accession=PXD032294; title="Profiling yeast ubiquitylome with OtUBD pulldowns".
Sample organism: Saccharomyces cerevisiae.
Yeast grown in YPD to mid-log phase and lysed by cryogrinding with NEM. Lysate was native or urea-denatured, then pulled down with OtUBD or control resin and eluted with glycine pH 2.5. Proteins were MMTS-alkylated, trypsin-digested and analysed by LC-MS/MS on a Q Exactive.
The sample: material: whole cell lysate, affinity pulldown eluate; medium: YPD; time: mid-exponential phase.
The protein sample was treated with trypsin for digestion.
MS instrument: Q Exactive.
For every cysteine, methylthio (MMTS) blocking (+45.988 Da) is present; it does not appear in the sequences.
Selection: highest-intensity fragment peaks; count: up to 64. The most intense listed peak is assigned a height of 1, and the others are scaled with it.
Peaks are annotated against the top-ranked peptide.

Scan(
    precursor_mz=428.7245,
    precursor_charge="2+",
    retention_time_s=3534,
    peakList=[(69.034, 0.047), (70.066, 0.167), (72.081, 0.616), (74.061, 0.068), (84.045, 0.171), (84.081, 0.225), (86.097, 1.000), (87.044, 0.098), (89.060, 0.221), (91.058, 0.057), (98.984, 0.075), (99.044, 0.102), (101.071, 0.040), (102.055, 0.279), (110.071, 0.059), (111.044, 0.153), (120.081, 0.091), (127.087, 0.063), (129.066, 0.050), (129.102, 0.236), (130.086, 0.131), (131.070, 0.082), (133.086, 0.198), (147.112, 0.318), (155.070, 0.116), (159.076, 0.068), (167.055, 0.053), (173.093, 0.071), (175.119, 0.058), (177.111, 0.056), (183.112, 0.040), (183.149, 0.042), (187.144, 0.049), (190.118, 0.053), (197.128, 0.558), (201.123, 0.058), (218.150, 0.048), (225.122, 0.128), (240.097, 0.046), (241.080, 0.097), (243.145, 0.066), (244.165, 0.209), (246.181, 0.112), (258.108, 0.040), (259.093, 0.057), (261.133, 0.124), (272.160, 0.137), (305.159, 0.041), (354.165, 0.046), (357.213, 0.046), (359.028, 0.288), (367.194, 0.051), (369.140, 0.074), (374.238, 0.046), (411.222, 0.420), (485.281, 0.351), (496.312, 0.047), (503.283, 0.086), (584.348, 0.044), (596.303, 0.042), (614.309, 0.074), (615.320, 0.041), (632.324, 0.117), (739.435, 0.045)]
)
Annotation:
ion	m/z
y1	147.112
y2	246.181
y3	374.238
y4	503.283
y5	632.324
b2	225.122
b3	354.165
y1-H2O	129.102
y1-NH3	130.086
y3-NH3	357.213
y5-H2O	614.309
a1	84.045
a2	197.128
internal-EQ-H2O	240.097
internal-EE-H2O	241.080
internal-EQ	258.108
internal-EE	259.093
V immonium	72.081
K-NH3 immonium	84.081
L/I immonium	86.097
Q immonium	101.071
E immonium	102.055
Putative peptide: (-17.03)-QLEEQVK (confident)
Chemical formula: C37H61N9O14
Calculated mass: 855.4338 Da
Share of listed intensity explained: 51%
Backbone bonds with an ion: 5 of 6
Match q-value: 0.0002
Organism: Saccharomyces cerevisiae